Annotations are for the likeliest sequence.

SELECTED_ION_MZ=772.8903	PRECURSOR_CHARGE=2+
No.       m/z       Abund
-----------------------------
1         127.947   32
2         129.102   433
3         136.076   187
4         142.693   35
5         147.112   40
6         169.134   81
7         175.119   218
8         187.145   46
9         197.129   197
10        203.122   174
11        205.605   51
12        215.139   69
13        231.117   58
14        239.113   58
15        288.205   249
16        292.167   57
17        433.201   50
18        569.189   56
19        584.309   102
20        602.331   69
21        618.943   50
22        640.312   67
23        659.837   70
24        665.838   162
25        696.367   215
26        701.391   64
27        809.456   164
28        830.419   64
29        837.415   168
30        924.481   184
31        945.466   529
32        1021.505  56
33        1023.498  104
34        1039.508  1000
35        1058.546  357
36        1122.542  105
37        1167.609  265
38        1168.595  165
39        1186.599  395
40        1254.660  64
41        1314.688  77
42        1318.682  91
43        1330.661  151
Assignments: {"175.119": "y(1)", "203.122": "a(2)", "231.117": "b(2)", "288.205": "y(2)", "584.309": "y(5)-H2O", "602.331": "y(5)", "701.391": "y(6)", "945.466": "y(8)", "1058.546": "y(9)", "1168.595": "y(10)-H2O", "1186.599": "y(10)", "1314.688": "y(11)"}
Best candidate: MVQQLDEVQADLR
Certainty: 99%
Also possible: none close
Monoisotopic mass: 1543.7664 Da
Bond coverage: 8 of 12
Protein's organism: Trichoplusia ni
Measured neutral mass: 1543.766 Da
Residues the ladder does not order: M1-V2, D6-E7, Q9-D11

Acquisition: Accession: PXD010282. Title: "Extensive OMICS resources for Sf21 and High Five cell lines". The study's record names Spodoptera frugiperda and Trichoplusia ni. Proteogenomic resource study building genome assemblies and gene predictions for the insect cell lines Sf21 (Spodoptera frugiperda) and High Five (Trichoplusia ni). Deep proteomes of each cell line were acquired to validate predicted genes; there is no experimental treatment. Sample conditions: strain: High Five; material: cells; extract: tryptic peptides, high pH reversed-phase prefractionated; method: MaxQuant Andromeda peak list, HCD FTMS. The digest was prepared with trypsin. The peak lists were processed by MaxQuant, which moves fragments of known charge to their 1+ m/z.